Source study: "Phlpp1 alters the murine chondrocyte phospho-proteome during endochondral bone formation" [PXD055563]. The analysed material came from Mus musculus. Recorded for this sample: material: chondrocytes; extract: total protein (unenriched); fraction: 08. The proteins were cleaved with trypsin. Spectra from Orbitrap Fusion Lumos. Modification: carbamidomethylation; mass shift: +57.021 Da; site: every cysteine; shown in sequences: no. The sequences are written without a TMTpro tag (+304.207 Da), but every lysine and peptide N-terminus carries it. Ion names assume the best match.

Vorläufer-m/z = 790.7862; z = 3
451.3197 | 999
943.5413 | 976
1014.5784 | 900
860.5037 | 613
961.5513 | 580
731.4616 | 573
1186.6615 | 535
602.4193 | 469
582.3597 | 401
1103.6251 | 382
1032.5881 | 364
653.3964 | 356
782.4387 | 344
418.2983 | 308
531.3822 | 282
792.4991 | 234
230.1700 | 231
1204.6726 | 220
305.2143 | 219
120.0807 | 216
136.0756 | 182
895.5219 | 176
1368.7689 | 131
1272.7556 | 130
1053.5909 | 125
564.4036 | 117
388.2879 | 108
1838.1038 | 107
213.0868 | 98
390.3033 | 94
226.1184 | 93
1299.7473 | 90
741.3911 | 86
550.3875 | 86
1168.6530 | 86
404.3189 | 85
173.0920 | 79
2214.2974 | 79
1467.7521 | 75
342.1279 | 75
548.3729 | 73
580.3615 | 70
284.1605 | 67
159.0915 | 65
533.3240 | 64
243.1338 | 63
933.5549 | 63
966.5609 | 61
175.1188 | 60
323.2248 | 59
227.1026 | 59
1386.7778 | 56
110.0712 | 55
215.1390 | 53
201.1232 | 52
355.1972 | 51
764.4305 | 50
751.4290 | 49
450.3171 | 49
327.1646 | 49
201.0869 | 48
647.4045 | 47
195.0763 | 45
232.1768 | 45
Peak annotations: 451.3197 -> y1; 582.3597 -> y2; 653.3964 -> y3; 782.4387 -> y4; 895.5219 -> y5; 966.5609 -> y6; 1053.5909 -> y7; 418.2983 -> b1; 531.3822 -> b2; 602.4193 -> b3; 731.4616 -> b4; 860.5037 -> b5; 961.5513 -> b6; 1032.5881 -> b7; 1103.6251 -> b8; 1204.6726 -> b9; 764.4305 -> y4-H2O; 943.5413 -> b6-H2O; 1014.5784 -> b7-H2O; 1186.6615 -> b9-H2O; 1299.7473 -> b10-H2O; 1386.7778 -> b11-H2O; 390.3033 -> a1; 933.5549 -> a6; 173.0920 -> int TA; 201.0869 -> int AE; 201.1232 -> int IS; 215.1390 -> int TI; 243.1338 -> int IE; 305.2143 -> cleaved tag
Interpretation: LLAEETAATISAIEAMK
Reliability: 99%
PTMs: only the fixed ones; Calculated monoisotopic mass: 2369.3373 Da; Backbone bonds with an ion: 16 of 16; Observed mass: 2369.337 Da; Residues the ladder does not order: none